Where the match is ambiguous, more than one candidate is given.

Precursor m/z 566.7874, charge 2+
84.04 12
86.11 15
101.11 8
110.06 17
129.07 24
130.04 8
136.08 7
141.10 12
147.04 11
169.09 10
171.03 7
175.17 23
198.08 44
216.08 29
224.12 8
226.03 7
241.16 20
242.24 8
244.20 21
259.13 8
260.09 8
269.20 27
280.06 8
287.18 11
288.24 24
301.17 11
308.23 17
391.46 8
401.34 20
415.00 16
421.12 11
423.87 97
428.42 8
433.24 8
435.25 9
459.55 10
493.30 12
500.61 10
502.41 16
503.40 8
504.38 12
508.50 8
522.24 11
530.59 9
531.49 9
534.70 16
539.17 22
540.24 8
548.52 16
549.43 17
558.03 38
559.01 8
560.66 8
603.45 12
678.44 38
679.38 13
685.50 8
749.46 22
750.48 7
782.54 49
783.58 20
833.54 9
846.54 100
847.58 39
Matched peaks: Imm-L/I at 86.11, a2 at 101.11, b2 at 129.07, y1 at 147.04, b3-H2O at 198.08, b3 at 216.08, y2 at 244.20, a4 at 259.13, b4-H2O at 269.20, b4 at 287.18, y8^2 at 423.87, y4 at 504.38, parent-H2O^2 at 558.03, y6 at 678.44, y6 13C at 679.38, y7 at 749.46, y7 13C at 750.48, y8 at 846.54, y8 13C at 847.58
What it could be:
  AGSAPASSLM[Oxidation]PK, 0.99
Elemental formula: C47H81N13O17S
Calculated monoisotopic mass: 1131.5594 Da
Error: +0.7 ppm
Share of listed intensity explained: 50%
Bond coverage: 8 of 11
Protein: Dual specificity phosphatase, catalytic domain-containing protein (TGME49_221590, A0A125YN05)
Taxon: Toxoplasma gondii

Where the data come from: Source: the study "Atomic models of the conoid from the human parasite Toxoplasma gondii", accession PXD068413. The biological material was derived from Toxoplasma gondii. Cleaved with trypsin. The peptides were measured on Orbitrap Eclipse. MS2 resolution: low (0.5 m/z tolerance).